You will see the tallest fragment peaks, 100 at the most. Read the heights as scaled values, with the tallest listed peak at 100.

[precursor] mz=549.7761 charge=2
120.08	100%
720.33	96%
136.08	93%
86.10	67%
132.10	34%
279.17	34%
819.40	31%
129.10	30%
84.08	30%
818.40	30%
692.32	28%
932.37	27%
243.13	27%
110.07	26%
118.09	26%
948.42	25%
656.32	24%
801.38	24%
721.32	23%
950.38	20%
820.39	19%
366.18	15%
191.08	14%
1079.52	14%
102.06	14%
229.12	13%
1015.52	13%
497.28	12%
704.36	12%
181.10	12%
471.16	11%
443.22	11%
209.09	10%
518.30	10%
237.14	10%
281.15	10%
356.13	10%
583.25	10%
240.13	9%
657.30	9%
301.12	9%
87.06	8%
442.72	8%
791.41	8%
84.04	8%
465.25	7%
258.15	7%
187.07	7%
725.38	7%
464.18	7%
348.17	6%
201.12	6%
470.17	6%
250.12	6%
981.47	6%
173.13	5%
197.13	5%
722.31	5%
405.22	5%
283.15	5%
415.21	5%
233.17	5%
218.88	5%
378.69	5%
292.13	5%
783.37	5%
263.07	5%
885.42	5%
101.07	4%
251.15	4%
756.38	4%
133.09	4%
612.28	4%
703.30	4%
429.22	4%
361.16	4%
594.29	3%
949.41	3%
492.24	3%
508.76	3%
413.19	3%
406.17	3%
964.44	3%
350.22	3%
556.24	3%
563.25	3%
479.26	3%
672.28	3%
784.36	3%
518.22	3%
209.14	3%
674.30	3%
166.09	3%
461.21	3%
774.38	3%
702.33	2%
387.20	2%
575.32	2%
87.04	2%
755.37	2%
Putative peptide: KEFLGENYV (firm, 99%)
Formula: C51H75N11O16
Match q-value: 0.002
Protein: Inositol-pentakisphosphate 2-kinase (IPPK, Q9H8X2)
Location: 64-72
Taxon: Homo sapiens
Residues whose order the peaks leave open: K1-E2
What each peak is:
  84.04 imm E-H2O
  84.08 imm K-NH3
  86.10 imm L/I
  87.06 imm N
  102.06 imm E
  118.09 y_1
  120.08 imm F
  136.08 imm Y
  240.13 b_2-H2O
  258.15 b_2
  281.15 y_2
  301.12 int(GEN)
  387.20 b_3-H2O
  405.22 b_3
  464.18 int(GENY)
  518.30 b_4
  563.25 y_5-H2O
  575.32 b_5
  704.36 b_6
  801.38 b_7-NH3
  818.40 b_7
  819.40 b_7 M+1
  964.44 b_8-NH3
  981.47 b_8

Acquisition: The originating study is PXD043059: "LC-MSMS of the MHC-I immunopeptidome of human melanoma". Organism: Homo sapiens. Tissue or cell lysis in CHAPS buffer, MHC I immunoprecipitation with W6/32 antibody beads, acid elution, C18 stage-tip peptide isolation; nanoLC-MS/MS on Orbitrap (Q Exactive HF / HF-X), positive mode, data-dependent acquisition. Conditions of this sample: extract: MHC class I immunoprecipitated peptides. Digestion: none; peptides measured without protease treatment.